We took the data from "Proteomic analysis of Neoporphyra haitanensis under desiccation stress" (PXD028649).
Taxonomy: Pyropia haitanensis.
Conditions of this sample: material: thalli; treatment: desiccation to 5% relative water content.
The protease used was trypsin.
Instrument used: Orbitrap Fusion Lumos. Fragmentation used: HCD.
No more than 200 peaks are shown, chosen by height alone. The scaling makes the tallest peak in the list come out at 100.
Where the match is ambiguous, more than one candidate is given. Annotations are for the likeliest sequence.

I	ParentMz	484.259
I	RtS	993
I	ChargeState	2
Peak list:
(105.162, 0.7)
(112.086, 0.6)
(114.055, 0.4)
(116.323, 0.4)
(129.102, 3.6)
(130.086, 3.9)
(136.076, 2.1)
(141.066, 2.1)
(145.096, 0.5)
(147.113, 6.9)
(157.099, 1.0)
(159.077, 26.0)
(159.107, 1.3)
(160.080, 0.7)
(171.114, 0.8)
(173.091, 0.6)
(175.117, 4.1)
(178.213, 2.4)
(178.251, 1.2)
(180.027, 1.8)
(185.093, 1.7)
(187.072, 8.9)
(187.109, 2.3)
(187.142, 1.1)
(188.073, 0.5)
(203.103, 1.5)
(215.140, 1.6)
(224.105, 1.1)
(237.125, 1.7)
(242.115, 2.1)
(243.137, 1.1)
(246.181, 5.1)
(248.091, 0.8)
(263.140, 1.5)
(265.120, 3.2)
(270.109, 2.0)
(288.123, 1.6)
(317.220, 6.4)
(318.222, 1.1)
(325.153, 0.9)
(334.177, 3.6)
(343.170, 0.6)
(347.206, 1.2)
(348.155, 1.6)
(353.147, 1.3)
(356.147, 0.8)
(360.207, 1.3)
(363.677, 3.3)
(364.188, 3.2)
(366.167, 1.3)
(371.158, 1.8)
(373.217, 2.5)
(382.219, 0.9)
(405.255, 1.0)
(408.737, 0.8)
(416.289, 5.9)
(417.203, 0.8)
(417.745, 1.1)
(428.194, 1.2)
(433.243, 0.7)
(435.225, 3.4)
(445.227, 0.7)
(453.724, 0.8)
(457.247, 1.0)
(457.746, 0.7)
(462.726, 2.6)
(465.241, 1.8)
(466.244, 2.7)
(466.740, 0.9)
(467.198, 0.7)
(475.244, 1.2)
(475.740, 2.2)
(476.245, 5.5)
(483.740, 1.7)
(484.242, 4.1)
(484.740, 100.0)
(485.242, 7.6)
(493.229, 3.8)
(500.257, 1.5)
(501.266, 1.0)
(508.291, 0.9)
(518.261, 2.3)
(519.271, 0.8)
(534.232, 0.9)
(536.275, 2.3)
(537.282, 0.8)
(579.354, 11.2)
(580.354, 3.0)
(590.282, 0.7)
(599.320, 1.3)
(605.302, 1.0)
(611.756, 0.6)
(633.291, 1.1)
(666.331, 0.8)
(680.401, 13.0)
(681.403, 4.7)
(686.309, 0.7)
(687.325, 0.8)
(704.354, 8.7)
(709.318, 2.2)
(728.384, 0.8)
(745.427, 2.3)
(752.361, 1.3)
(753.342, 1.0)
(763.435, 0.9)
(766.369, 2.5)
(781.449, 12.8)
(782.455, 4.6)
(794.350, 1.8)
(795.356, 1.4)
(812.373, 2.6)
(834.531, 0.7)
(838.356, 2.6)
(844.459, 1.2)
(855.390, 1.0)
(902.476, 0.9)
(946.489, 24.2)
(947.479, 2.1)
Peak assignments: 147.113 y(1) +K, 246.181 y(2) +V, 317.220 y(3) +A, 416.289 y(4) +V, 579.354 y(5) +Y, 680.401 y(6) +T, 781.449 y(7) +T, 187.072 b(2) +DA, 288.123 b(3) +T, 129.102 y(1)-H2O, 130.086 y(1)-NH3, 763.435 y(7)-H2O, 382.219 y(7)-H2O++, 417.745 y(8)-H2O++, 270.109 b(3)-H2O, 371.158 b(4)-H2O, 633.291 b(6)-H2O, 159.077 a(2), 145.096 internal AT-CO, 171.114 internal VA, 173.091 internal AT, 185.093 internal TT-H2O, 203.103 internal TT, 237.125 internal TY-CO, 263.140 internal YV, 265.120 internal TY, 334.177 internal YVA, 348.155 internal TTY-H2O, 364.188 internal TYV, 366.167 internal TTY, 435.225 internal TYVA, 136.076 Y immonium, 160.080 a(2) M+1, 188.073 b(2) M+1, 318.222 y(3) M+1, 580.354 y(5) M+1, 681.403 y(6) M+1, 782.455 y(7) M+1
Putative IDs:
1. DATTYVAVK - 99%
Modifications: none
Share of listed intensity explained: 38%
Cleavages seen: 7 of 8
Neutral mass: 966.503 Da
Stretches of unproven order: D1-A2